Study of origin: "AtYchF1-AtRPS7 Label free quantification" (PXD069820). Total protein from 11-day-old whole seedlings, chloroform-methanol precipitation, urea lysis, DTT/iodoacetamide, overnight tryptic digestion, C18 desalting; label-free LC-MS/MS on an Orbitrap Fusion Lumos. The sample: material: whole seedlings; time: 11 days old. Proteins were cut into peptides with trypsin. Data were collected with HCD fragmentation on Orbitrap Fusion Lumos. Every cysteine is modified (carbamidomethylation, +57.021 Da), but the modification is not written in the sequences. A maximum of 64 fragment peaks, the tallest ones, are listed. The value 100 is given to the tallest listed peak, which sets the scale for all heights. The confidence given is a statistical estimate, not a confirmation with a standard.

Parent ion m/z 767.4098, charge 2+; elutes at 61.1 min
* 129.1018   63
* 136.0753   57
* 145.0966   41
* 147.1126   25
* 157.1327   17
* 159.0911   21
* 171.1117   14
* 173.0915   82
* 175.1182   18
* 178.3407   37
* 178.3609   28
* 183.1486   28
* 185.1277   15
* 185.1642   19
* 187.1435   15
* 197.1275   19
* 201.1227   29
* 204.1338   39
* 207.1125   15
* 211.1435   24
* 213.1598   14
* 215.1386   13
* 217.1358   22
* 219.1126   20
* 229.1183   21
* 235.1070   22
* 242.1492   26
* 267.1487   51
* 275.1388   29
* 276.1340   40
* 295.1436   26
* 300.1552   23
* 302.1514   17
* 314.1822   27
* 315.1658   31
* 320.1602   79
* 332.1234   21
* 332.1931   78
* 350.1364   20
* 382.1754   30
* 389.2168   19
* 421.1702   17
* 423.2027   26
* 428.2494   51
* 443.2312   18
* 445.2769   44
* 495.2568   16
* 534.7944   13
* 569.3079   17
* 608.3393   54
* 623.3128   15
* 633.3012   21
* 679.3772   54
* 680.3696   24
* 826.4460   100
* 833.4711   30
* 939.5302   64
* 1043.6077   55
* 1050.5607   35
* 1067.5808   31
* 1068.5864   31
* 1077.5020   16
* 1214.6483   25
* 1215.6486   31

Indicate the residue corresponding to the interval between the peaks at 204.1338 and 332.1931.
Here the gap is 128.0593, a match for glutamine (Q) with its residue mass of 128.0586.

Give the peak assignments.
826.45 (y7) | 173.09 (b2) | 320.16 (b3) | 332.19 (y3) | 939.53 (y8) | 129.10 (y1-H2O) | 136.08 (immonium Y) | 608.34 (y5) | 679.38 (y6) | 267.15 (int FF-CO) | 428.25 (y4-NH3) | 445.28 (y4) | 145.10 (a2) | 276.13 (int FQ) | 204.13 (y2) | 1050.56 (y9-NH3) | 1067.58 (y9) | 1068.59 (y9 isotope) | 315.17 (y3-NH3) | 1215.65 (y10 isotope) | 382.18 (int FAY) | 314.18 (y3-H2O) | 242.15 (int QL) | 423.20 (int FFQ) | 295.14 (int FF) | 147.11 (y1) | 1214.65 (y10) | 235.11 (int AY) | 219.11 (int AF) | 389.22 (int FQL) | 302.15 (b3-H2O) | 495.26 (int LFAY) | 207.11 (int AY-CO)

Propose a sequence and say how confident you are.
1. TAFFQLFAYIQGK: high

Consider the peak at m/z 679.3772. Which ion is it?
The annotation at m/z 679.3772 is y6, which stands for the last 6 residues (AYIQGK), charge 1+.

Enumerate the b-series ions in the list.
b2 and b3.

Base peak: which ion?
Identity of m/z 826.4460: y7 - the last 7 residues (FAYIQGK), charge 1+.

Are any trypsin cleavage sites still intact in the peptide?
Missed cleavages: none.